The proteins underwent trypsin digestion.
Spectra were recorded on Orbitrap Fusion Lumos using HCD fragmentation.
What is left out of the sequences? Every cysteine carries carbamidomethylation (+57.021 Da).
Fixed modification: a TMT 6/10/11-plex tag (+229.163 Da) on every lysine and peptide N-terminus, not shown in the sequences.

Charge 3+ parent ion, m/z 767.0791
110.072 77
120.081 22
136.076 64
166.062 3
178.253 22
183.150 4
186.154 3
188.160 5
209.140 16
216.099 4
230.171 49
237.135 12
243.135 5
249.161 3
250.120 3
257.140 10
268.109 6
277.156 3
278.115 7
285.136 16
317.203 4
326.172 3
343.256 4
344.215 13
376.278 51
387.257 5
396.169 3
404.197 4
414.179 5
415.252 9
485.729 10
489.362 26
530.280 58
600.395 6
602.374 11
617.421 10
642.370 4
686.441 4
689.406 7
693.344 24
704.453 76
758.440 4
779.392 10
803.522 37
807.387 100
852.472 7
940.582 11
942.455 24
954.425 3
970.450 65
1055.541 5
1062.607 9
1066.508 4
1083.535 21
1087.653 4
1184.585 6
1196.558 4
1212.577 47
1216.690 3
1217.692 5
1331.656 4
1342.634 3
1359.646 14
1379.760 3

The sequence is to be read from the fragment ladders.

The precursor m/z of 767.0791 at charge 3+ translates to a neutral mass of 2298.215 Da.

The y series is read from the C-terminus and starts from water plus a proton (19.018):
y1 376.278: +357.260 = K(+229.16)
y2 489.362: +113.084 = L/I
y3 617.421: +128.059 = Q
y4 704.453: +87.032 = S
y5 803.522: +99.069 = V
y6 940.582: +137.060 = H
y7 1087.653: +147.071 = F
y8 1216.690: +129.037 = E
What remains between the final y ion and the whole peptide (MH+)? 1082.53 = a gap, not read here

The b ladder begins at 1.007 (a proton) and is read from the N-terminus:
b1 344.215: +343.208 = N with the terminal +229.16
b2 415.252: +71.037 = A
b3 530.280: +115.028 = D
b4 693.344: +163.064 = Y
b5 807.387: +114.043 = N
b6 970.450: +163.063 = Y
b7 1083.535: +113.085 = L/I
b8 1212.577: +129.042 = E
b9 1359.646: +147.069 = F

The peptide NADYNYLEFHVSQIK is the match, with a theoretical mass of 2298.205 Da. These steps cannot tell L from I.

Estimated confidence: 99%
Fragment assignments:
Imm-H 110.072
Imm-F 120.081
Imm-Y 136.076
int HV-CO 209.140
int SQ 216.099
whole tag 230.171
int HV 237.135
int LE 243.135
int YL-CO 249.161
int YN-CO 250.120
int FH-CO 257.140
int YL 277.156
int YN 278.115
int FH 285.136
b1 344.215
y1 376.278
a2 387.257
int EFH-H2O 396.169
int EFH 414.179
b2 415.252
y2 489.362
b3 530.280
y3-NH3 600.395
y3 617.421
y4-H2O 686.441
b4 693.344
y4 704.453
a5 779.392
y5 803.522
b5 807.387
y6 940.582
a6 942.455
b6 970.450
a7 1055.541
b7-NH3 1066.508
b7 1083.535
y7 1087.653
a8 1184.585
b8 1212.577
y8 1216.690
a9 1331.656
b9 1359.646